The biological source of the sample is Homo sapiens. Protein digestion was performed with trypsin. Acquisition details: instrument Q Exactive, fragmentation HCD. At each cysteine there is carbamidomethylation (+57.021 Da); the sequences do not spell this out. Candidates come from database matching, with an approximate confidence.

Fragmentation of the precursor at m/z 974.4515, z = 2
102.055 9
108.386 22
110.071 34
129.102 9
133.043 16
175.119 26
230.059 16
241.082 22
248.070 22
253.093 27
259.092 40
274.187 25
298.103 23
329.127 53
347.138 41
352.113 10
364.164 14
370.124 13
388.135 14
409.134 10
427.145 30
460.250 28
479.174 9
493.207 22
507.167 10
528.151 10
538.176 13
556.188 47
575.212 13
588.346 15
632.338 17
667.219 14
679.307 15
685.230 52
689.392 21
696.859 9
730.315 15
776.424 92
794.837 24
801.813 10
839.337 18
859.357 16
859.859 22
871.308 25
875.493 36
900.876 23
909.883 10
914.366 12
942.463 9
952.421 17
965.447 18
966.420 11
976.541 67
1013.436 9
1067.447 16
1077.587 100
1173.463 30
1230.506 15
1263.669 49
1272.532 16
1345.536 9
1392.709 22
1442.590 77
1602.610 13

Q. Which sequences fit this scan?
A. (pyro)-QGEEEEWTTVSTKGEVR
Posterior probability: 99%

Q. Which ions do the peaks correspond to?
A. 102.06 = Imm-E; 175.12 = y1; 241.08 = int. EE-H2O; 259.09 = int. EE; 274.19 = y2; 298.10 = b3; 370.12 = int. EEE-H2O; 388.14 = int. EEE; 409.13 = b4-H2O; 427.15 = b4; 460.25 = y4; 538.18 = b5-H2O; 556.19 = b5; 588.35 = y5; 632.34 = y11(2+); 667.22 = b6-H2O; 685.23 = b6; 689.39 = y6; 696.86 = y12(2+); 776.42 = y7; 871.31 = b7; 875.49 = y8; 965.45 = parent-H2O(2+); 976.54 = y9; 1077.59 = y10; 1263.67 = y11; 1392.71 = y12

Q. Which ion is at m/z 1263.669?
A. The peak at m/z 1263.669 is y11: the last 11 residues (WTTVSTKGEVR), charge 1+.